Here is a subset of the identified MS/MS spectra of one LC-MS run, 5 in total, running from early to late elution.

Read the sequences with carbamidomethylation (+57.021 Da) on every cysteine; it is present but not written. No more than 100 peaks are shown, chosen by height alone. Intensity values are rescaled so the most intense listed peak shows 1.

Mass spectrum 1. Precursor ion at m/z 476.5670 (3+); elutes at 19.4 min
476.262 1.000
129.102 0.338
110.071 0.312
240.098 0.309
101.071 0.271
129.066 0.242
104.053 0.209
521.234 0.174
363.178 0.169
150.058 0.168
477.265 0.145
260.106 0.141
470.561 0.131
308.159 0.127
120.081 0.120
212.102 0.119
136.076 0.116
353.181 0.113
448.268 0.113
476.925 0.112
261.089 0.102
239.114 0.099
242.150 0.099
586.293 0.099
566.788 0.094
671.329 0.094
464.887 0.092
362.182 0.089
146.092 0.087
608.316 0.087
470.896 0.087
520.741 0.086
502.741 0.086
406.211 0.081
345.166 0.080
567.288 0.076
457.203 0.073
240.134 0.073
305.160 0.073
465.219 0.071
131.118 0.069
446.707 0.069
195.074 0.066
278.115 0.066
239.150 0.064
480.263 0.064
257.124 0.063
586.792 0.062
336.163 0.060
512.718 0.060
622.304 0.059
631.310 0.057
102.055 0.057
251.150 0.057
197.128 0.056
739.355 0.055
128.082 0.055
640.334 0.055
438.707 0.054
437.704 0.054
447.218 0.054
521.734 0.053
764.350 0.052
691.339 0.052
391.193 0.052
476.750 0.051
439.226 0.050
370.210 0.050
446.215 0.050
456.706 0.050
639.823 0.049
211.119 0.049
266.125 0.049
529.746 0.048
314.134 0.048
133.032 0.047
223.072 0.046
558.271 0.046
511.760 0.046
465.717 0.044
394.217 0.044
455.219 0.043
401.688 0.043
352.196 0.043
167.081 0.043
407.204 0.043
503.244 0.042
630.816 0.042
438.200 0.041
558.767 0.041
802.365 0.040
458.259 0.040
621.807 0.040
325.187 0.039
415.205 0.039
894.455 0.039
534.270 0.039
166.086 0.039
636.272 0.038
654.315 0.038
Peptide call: QQLQQMHQKQM
Match confidence: very strong, 99%
Interpreted peaks: {"101.07": "a1", "104.05": "Imm-M", "110.07": "Imm-H", "150.06": "y1", "239.11": "b2-H2O", "240.10": "b2-NH3", "242.15": "internal QL", "257.12": "b2", "260.11": "y2-H2O", "261.09": "y2-NH3", "266.13": "internal HQ", "278.12": "y2", "352.20": "b3-H2O", "353.18": "b3-NH3", "370.21": "b3", "391.19": "y9+++", "394.22": "internal HQK", "401.69": "y6++", "406.21": "y3", "438.71": "b7-H2O++", "457.20": "y7-NH3++", "470.56": "p-H2O+++", "470.90": "p-H2O+++ M+1", "502.74": "b8-H2O++", "503.24": "b8-H2O++ M+1", "521.23": "y8-NH3++", "521.73": "y8-NH3++ M+1", "529.75": "y8++", "534.27": "y4", "566.79": "b9-H2O++", "567.29": "b9-H2O++ M+1", "586.29": "y9++", "586.79": "y9++ M+1", "608.32": "b5-H2O", "630.82": "b10-H2O++", "631.31": "b10-NH3++", "639.82": "b10++", "671.33": "y5", "739.36": "b6-H2O", "802.37": "y6"}

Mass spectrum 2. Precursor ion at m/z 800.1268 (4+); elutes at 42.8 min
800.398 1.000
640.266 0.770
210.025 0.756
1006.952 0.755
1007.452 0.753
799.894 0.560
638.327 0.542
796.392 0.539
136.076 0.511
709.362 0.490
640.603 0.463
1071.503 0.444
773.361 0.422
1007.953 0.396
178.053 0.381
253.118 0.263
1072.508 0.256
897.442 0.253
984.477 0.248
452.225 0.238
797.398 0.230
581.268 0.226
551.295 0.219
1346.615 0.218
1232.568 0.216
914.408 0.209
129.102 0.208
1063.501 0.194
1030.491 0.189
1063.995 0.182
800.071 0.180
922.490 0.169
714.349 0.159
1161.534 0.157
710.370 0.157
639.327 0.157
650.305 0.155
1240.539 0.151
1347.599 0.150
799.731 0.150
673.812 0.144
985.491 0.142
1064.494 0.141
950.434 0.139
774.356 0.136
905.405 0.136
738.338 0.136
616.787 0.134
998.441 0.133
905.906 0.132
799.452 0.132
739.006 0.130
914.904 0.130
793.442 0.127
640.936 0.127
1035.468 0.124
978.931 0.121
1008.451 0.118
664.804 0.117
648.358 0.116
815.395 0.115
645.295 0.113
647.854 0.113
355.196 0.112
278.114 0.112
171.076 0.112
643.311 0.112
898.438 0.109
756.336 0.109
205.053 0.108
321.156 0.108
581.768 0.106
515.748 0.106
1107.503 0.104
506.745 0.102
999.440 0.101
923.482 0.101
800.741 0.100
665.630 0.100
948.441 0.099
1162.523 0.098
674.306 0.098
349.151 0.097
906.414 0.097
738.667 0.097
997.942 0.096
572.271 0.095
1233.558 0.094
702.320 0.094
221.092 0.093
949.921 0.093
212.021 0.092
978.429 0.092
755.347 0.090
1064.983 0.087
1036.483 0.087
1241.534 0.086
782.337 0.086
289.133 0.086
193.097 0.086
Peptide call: CKVNEAAPEKPQDDSGTAGGISSTSASVNRY via the M+1 peak
Match confidence: very strong, 99%
Interpreted peaks: {"136.08": "Imm-Y", "289.13": "b2", "321.16": "y2-NH3", "355.20": "internal PEK", "452.23": "y3", "551.30": "y4", "638.33": "y5", "639.33": "y5 M+1", "702.32": "b6", "709.36": "y6", "710.37": "y6 M+1", "738.34": "b22+++", "738.67": "b22+++ M+1", "739.01": "b22+++ M+2", "755.35": "b7-H2O", "756.34": "b7-NH3", "773.36": "b7", "796.39": "y7", "797.40": "y7 M+1", "897.44": "y8", "898.44": "y8 M+1", "905.41": "b17-H2O++", "905.91": "b17-H2O++ M+1", "906.41": "b17-H2O++ M+2", "914.41": "b17++", "914.90": "b17++ M+1", "949.92": "b18++", "978.43": "b19++", "978.93": "b19++ M+1", "984.48": "y9", "997.94": "b20-H2O++", "998.44": "b20-NH3++", "1006.95": "b20++", "1007.45": "b20++ M+1", "1007.95": "b20++ M+2", "1008.45": "b20++ M+3", "1035.47": "y21++", "1063.50": "b21++", "1064.00": "b21++ M+1", "1064.49": "b21++ M+2", "1071.50": "y10", "1072.51": "y10 M+1"}

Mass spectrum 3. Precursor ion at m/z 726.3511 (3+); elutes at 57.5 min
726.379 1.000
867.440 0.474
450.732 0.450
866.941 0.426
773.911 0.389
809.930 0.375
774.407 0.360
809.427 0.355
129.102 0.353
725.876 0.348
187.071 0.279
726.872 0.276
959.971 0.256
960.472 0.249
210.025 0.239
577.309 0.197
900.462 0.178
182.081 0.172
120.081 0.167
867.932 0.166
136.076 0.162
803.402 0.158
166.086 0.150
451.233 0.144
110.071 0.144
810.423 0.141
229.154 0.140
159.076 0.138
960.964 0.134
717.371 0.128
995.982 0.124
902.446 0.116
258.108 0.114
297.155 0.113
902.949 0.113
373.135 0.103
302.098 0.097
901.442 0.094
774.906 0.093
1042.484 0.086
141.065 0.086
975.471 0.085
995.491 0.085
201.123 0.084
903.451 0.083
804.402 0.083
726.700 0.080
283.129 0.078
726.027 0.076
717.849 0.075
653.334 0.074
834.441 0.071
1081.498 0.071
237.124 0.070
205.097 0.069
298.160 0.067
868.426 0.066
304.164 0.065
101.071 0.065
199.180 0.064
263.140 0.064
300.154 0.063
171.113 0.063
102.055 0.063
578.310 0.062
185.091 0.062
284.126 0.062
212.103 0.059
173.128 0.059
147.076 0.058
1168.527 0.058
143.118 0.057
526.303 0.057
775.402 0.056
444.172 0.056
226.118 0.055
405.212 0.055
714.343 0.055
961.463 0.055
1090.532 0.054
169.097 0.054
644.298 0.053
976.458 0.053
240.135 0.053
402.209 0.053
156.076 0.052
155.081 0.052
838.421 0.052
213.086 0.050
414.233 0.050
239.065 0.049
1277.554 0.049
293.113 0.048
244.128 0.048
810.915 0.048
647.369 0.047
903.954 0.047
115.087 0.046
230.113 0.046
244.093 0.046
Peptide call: ADADADAPARGPPAPPEPRSAF via the M+1 peak
Match confidence: very strong, 99%
Interpreted peaks: {"102.06": "Imm-E", "120.08": "Imm-F", "155.08": "internal GP", "159.08": "a2", "166.09": "y1", "169.10": "internal AP", "187.07": "b2", "230.11": "a3", "237.12": "y2", "240.14": "internal APA", "258.11": "b3", "284.13": "internal DAP", "302.10": "internal DAD", "373.14": "b4", "402.21": "y7++", "444.17": "b5", "450.73": "y8++", "451.23": "y8++ M+1", "577.31": "y5", "578.31": "y5 M+1", "773.91": "y15++", "774.41": "y15++ M+1", "774.91": "y15++ M+2", "775.40": "y15++ M+3", "803.40": "y7", "804.40": "y7 M+1", "809.43": "y16++", "809.93": "y16++ M+1", "866.94": "y17++", "867.44": "y17++ M+1", "900.46": "y8", "959.97": "y19++", "960.47": "y19++ M+1", "995.49": "y20++"}

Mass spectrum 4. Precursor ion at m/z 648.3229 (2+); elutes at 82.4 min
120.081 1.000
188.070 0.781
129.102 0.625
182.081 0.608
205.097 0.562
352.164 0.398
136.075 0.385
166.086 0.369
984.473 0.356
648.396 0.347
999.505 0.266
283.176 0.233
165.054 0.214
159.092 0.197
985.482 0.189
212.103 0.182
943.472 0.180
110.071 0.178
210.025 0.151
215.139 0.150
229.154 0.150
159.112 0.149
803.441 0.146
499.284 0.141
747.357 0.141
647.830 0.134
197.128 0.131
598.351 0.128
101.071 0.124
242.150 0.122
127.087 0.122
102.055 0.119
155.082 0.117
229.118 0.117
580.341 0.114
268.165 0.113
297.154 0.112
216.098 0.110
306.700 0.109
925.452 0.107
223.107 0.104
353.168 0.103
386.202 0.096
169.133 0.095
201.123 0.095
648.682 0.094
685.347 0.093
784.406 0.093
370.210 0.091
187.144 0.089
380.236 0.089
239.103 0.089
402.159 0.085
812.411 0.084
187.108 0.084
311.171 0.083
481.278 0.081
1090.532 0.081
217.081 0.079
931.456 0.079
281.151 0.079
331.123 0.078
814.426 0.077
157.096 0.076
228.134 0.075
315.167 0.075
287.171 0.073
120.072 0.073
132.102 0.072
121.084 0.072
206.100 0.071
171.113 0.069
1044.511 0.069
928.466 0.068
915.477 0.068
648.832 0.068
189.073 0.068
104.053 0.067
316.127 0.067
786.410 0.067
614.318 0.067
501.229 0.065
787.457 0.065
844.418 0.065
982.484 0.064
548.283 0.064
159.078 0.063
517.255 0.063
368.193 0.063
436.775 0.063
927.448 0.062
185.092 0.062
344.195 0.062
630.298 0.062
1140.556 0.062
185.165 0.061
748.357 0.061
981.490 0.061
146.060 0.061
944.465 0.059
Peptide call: GPGVGDSEGGPRPL via the M+1 peak
Match confidence: strong, 90%
Interpreted peaks: {"102.06": "Imm-E", "127.09": "a2", "132.10": "y1", "155.08": "b2", "212.10": "b3", "229.15": "y2", "283.18": "a4", "311.17": "b4", "368.19": "b5", "927.45": "y9", "984.47": "y10", "985.48": "y10 M+1", "1140.56": "y12"}

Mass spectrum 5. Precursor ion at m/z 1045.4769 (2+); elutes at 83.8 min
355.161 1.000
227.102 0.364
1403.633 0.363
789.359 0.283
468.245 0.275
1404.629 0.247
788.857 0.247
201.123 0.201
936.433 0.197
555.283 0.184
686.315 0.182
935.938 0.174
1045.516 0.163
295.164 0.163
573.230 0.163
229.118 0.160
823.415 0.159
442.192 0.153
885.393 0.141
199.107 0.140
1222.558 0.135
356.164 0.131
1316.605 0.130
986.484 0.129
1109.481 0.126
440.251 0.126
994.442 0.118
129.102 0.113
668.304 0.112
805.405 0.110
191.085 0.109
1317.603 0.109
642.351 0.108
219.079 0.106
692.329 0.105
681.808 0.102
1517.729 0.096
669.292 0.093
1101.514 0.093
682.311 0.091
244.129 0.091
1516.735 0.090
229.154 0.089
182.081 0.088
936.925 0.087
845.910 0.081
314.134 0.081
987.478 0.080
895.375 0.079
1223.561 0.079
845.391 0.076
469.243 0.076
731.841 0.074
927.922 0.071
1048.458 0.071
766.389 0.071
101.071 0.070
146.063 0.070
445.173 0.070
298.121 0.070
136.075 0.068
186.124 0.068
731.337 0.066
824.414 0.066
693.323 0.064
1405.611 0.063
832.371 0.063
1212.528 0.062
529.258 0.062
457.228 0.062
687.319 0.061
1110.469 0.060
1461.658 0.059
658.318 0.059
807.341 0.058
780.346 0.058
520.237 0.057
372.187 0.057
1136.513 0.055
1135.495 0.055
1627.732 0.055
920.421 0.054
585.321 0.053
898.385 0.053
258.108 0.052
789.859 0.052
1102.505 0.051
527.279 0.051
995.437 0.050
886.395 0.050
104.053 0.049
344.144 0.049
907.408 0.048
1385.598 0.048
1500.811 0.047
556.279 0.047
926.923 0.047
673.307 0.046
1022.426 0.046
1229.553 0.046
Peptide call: MSPEQISSQDYGKEVDLY via the M+1 peak
Match confidence: very strong, 99%
Interpreted peaks: {"101.07": "Imm-Q", "104.05": "Imm-M", "136.08": "Imm-Y", "182.08": "y1", "191.09": "a2", "219.08": "b2", "295.16": "y2", "298.12": "b3-H2O", "314.13": "internal SPE", "344.14": "internal EVD", "355.16": "internal PEQ", "356.16": "internal PEQ M+1", "442.19": "internal SPEQ", "445.17": "b4", "457.23": "internal EVDL", "468.25": "internal PEQI", "469.24": "internal PEQI M+1", "573.23": "b5", "658.32": "a6", "668.30": "b6-H2O", "669.29": "b6-NH3", "686.32": "b6", "687.32": "b6 M+1", "693.32": "y12-H2O++", "766.39": "y6", "805.41": "y7-H2O", "823.42": "y7", "824.41": "y7 M+1", "926.92": "y16-H2O++", "935.94": "y16++", "936.43": "y16++ M+1", "986.48": "y8", "1101.51": "y9", "1212.53": "y10-NH3", "1229.55": "y10", "1316.61": "y11", "1317.60": "y11 M+1", "1385.60": "y12-H2O", "1403.63": "y12", "1404.63": "y12 M+1", "1516.74": "y13", "1517.73": "y13 M+1", "1627.73": "y14-NH3"}

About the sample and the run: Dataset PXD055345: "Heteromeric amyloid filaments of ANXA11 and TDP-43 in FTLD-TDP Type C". Organism of origin: Homo sapiens. Sample details: material: prefrontal cortex, sarkosyl-insoluble filament extract; clinical group: FTLD-TDP type C; extract: sarkosyl-insoluble, chymotrypsin digest; fraction: 2. The sample was digested using chymotrypsin. Instrument used: Q Exactive Plus. Fragmentation used: HCD.